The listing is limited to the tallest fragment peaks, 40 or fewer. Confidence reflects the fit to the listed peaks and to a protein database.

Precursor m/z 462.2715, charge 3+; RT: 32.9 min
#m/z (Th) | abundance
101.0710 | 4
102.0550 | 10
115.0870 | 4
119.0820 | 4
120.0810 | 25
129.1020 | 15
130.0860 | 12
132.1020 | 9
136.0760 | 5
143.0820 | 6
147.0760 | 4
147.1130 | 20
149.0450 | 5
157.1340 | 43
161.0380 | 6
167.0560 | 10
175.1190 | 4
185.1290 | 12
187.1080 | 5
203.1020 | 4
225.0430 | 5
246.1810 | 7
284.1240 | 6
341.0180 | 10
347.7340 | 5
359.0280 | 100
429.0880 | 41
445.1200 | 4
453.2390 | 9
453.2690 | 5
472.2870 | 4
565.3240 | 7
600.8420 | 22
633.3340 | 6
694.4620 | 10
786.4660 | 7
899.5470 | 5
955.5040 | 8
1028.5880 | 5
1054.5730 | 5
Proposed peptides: {"AIATEIGRPVMVK": "99%"}
Modified residues: none; Chemical formula: C61H109N17O17S; Calculated mass: 1383.7908 Da; Explained intensity: 34%; Cleavages seen: 7 of 12; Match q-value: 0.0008; From protein: Succinate--CoA ligase [ADP-forming] subunit beta (sucC, P9WGC5); Position in protein: 33-45; Protein's organism: Mycobacterium tuberculosis; Precursor neutral mass: 1383.793 Da; Residues the ladder does not order: A1-I2, G7-M11
Peaks accounted for:
102.06,Imm-E
129.10,y1-H2O
130.09,y1-NH3
147.11,y1
157.13,a2
185.13,b2
246.18,y2
565.32,y10²⁺
600.84,y11²⁺
786.47,y7
899.55,y8
1028.59,y9

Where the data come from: The study's record names Homo sapiens and Mycobacterium tuberculosis H37Rv. Recorded for this sample: material: exhaled breath condensate; extract: total protein, trypsin digest. Enzymatic digestion was performed using trypsin. For these measurements the instrument was Q Exactive HF-X.